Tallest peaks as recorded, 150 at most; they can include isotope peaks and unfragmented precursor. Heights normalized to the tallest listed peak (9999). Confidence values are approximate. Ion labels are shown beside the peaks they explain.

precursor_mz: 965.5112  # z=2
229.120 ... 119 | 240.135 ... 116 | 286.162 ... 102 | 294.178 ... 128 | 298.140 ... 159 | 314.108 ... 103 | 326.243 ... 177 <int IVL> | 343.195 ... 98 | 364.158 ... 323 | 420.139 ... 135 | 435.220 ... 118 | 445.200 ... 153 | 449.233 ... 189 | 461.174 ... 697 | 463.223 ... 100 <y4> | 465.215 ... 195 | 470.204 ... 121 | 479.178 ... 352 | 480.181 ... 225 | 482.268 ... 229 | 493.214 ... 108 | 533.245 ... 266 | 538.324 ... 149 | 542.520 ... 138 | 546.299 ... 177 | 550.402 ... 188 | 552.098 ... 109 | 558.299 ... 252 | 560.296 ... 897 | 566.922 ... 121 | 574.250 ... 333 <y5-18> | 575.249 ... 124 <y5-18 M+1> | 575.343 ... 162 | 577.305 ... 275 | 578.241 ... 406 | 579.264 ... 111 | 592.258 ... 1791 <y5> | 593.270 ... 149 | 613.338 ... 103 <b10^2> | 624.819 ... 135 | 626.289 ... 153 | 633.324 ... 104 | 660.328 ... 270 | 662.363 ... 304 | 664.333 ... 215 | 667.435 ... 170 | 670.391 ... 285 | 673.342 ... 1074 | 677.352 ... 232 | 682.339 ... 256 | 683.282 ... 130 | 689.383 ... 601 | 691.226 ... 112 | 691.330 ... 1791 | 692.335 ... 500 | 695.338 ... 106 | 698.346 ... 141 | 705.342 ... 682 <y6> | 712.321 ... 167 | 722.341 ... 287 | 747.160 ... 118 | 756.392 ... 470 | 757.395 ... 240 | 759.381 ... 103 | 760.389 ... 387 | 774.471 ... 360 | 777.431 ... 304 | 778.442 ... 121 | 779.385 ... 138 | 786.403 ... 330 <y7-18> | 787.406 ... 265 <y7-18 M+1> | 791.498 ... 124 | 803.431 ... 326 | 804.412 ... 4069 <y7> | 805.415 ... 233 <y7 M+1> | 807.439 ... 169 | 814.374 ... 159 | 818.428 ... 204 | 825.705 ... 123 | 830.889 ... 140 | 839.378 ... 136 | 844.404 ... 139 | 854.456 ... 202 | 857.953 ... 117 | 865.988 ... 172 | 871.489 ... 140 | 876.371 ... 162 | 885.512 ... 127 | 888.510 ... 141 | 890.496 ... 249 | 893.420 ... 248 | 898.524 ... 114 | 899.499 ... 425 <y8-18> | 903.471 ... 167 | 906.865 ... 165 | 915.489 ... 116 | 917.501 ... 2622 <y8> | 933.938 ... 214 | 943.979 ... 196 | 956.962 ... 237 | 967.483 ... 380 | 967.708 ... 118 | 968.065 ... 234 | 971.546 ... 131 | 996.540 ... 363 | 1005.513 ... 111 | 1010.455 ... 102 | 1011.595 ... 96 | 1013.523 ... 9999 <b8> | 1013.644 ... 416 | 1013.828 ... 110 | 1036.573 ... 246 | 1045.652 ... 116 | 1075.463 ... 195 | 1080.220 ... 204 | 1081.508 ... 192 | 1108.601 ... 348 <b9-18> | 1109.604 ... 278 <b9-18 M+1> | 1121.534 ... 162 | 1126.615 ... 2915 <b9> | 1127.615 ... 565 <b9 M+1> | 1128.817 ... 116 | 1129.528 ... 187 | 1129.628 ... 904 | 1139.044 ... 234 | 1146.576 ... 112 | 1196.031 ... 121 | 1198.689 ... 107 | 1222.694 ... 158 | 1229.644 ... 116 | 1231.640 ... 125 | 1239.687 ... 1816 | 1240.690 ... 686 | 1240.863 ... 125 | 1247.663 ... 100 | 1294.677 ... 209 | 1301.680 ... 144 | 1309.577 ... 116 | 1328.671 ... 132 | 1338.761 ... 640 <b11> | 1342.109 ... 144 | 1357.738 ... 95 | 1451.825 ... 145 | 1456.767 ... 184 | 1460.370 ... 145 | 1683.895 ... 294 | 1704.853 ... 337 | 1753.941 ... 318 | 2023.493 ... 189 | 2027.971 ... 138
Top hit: VHQDTYIRIVLENSSR, probability 0.80

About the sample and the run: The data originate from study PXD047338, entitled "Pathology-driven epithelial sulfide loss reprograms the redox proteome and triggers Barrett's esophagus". Material from Homo sapiens was analysed. Sample conditions: material: esophageal biopsy. Digested with trypsin. The mass spectrometer was timsTOF Pro 2.